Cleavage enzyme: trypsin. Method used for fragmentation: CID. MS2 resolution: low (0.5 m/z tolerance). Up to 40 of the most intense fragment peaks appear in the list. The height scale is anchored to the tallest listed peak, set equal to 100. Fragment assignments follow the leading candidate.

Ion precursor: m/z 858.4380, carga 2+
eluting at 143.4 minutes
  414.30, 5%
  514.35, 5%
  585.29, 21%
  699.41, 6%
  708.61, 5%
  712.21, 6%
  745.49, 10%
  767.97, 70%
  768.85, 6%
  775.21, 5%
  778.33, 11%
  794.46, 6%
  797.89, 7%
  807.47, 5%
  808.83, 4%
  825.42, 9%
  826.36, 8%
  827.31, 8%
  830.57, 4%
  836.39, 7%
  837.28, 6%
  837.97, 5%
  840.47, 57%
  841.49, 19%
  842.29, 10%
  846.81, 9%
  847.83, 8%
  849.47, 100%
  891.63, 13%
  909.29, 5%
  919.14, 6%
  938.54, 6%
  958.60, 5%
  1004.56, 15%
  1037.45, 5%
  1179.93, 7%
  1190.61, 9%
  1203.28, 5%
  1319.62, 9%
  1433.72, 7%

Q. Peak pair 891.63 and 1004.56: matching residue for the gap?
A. A gap of 112.93 fits leucine or isoleucine (L/I), residue mass 113.08.

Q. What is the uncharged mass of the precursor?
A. With 1.00728 as the proton mass, (m/z − 1.00728) × 2 = 1714.861 Da.

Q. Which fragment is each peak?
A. 712.21 y6, 825.42 y7 +L, 938.54 y8 +I, 414.30 b2 +[TMT6plex]-AL, 778.33 b5 +YSN, 891.63 b6 +I, 1004.56 b7 +L, 1190.61 b9 +GE, 1319.62 b10 +E, 1433.72 b11 +N, 849.47 parent-H2O++

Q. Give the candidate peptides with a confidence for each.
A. [TMT6plex]-ALYSNILGEENTY 0.99

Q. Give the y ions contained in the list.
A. y6, y7 and y8.

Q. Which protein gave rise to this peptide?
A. Solute carrier family 25 member 3 (Slc25a3, Q8VEM8), residues 141 to 153.

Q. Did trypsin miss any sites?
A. No site was missed.